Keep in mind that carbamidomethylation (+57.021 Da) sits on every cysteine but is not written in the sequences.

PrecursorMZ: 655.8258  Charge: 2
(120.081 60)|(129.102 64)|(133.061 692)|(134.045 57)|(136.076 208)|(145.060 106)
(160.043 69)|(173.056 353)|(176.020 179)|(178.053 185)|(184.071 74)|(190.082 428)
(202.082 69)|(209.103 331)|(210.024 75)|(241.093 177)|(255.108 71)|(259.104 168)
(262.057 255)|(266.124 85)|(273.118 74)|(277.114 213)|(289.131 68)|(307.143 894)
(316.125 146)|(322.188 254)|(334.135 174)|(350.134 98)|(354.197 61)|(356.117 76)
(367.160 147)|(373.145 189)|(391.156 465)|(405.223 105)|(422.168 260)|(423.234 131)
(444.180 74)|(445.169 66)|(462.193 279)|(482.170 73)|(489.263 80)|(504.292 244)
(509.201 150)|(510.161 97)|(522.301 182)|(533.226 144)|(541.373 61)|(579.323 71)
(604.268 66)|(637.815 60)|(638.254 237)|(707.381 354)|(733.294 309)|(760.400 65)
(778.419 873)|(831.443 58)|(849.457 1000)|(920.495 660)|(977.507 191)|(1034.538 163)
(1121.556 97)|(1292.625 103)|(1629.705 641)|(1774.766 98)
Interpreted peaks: 133.061 -> y(1) +N | 190.082 -> y(2) +G | 277.114 -> y(3) +S | 334.135 -> y(4) +G | 391.156 -> y(5) +G | 462.193 -> y(6) +A | 533.226 -> y(7) +A | 604.268 -> y(8) +A | 209.103 -> b(2) +AH | 322.188 -> b(3) +L | 423.234 -> b(4) +T | 522.301 -> b(5) +V | 579.323 -> b(6) +G | 707.381 -> b(7) +Q | 354.197 -> b(7)(2+) | 778.419 -> b(8) +A | 849.457 -> b(9) +A | 920.495 -> b(10) +A | 977.507 -> b(11) +G | 489.263 -> b(11)(2+) | 1034.538 -> b(12) +G | 1121.556 -> b(13) +S | 173.056 -> y(2)-17 | 259.104 -> y(3)-18 | 316.125 -> y(4)-18 | 373.145 -> y(5)-18 | 444.180 -> y(6)-18 | 445.169 -> y(6)-17 | 405.223 -> b(4)-18 | 504.292 -> b(5)-18 | 760.400 -> b(8)-18 | 831.443 -> b(9)-18 | 145.060 -> internal GS | 184.071 -> internal GGS-18 | 202.082 -> internal GGS | 273.118 -> internal AGGS
Best candidate: AHLTVGQAAAGGSGN
Match probability: 99%
Alternatives: n/a
Formula: C53H87N19O20; Theoretical neutral mass: 1309.6375 Da; Precursor error: -0.3 ppm; Share of listed intensity explained: 64%; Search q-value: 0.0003; From protein: Plakophilin-2 (PKP2, Q99959); Protein positions: 317-331; Taxon: Homo sapiens; Precursor neutral mass: 1309.637 Da; Termini: one end was not made by the enzyme

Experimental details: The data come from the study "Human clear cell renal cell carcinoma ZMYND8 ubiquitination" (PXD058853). The sample is from Homo sapiens. Sample conditions: strain: HEK293T; material: cell lysate immunoprecipitate; genotype: overexpression of tagged ZMYND8, ubiquitin and SPOP. Enzymatic digestion was performed using trypsin. The peptides were measured on LTQ Orbitrap Elite. Charge deconvolution was applied to those fragments whose charge was readable.